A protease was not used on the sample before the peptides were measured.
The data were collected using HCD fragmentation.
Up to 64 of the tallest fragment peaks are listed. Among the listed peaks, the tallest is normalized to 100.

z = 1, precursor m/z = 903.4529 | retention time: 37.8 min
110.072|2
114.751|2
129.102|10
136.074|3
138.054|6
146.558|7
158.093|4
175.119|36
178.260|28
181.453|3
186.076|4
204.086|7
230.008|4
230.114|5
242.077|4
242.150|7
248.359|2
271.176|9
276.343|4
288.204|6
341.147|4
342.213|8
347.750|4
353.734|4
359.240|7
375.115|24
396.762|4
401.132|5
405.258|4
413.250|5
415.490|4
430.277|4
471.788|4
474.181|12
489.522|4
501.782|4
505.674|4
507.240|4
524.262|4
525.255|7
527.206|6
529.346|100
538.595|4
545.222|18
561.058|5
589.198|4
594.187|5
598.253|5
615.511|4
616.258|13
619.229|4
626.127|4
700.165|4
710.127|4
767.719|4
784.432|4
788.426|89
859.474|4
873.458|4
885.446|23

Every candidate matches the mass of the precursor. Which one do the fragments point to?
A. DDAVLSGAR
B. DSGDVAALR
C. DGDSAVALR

The answer is DSGDVAALR, option B. b and y ions with a match: 2 for A, 10 for B and 8 for C.

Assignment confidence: near certain
Peak labels: 529.346 is y5, 788.426 is y8, 175.119 is y1, 375.115 is b4, 885.446 is precursor-H2O, 545.222 is b6, 616.258 is b7, 474.181 is b5, 359.240 is y3, 242.150 is VAA internal, 527.206 is b6-H2O, 288.204 is y2, 598.253 is b7-H2O, 413.250 is y4-NH3, 430.277 is y4